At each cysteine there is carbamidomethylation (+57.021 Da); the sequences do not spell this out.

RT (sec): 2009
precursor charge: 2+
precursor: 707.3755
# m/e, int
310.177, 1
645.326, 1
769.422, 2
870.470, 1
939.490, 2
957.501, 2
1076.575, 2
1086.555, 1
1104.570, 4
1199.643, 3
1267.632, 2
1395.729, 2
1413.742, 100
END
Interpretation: VDREGVITSFYK
Estimated confidence: 0.99
Formula: C64H100N16O20
Monoisotopic mass: 1412.7300 Da
Cleavages seen: 6 of 11
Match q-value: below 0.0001
Protein match: Methylmalonyl-CoA epimerase (mce, A0A3M7LE78)
Observed mass: 1412.736 Da
Matched peaks:
| m/z | ion |
|---|---|
| 310.18 | y2 |
| 645.33 | y5 |
| 1199.64 | y10 |
| 769.42 | b7 |
| 870.47 | b8 |
| 957.50 | b9 |
| 1104.57 | b10 |
| 1267.63 | b11 |
| 939.49 | b9-H2O |
| 1086.56 | b10-H2O |
| 1076.58 | a10 |
| 1413.74 | parent |

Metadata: Origin (species): Chryseobacterium nematophagum. Protease for the digest: trypsin. The instrument in this experiment was timsTOF HT.